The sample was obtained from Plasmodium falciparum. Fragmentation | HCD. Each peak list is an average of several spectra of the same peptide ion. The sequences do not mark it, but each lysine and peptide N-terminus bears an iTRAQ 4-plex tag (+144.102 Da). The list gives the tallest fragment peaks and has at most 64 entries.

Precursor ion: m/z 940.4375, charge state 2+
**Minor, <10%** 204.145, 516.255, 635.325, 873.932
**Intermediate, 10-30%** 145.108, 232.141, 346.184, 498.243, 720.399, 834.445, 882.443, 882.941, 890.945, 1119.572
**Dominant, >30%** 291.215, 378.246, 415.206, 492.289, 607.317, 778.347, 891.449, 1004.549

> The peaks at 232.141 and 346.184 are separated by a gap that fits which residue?
Spacing 114.043 -> asparagine (N), residue mass 114.043.

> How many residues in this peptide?
14 residues in total.

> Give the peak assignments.
mz,ion
291.215,y1 +K
378.246,y2 +S
492.289,y3 +N
607.317,y4 +D
720.399,y5 +I
834.445,y6 +N
1004.549,y8 +GL
1119.572,y9 +D
232.141,b1 +S
346.184,b2 +N
415.206,b3-H3PO4
516.255,b4-H3PO4
778.347,b6-H3PO4
204.145,a1
891.449,parent-H3PO4 2+
145.108,tag ion

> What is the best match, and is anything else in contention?
SNS[Phospho]TFDGLNIDNSK, probability 90%; or SNST[Phospho]FDGLNIDNSK, probability 5%
Localization is not certain.

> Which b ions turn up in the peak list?
b1 and b2.

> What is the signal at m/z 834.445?
mz=834.445; ion=y6; description=the last 6 residues (NIDNSK), charge 1+

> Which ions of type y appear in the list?
y1, y2, y3, y4, y5, y6, y8 and y9.

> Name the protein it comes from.
Plasmepsin II (PMII, Q8I6V3), residues 17 to 30.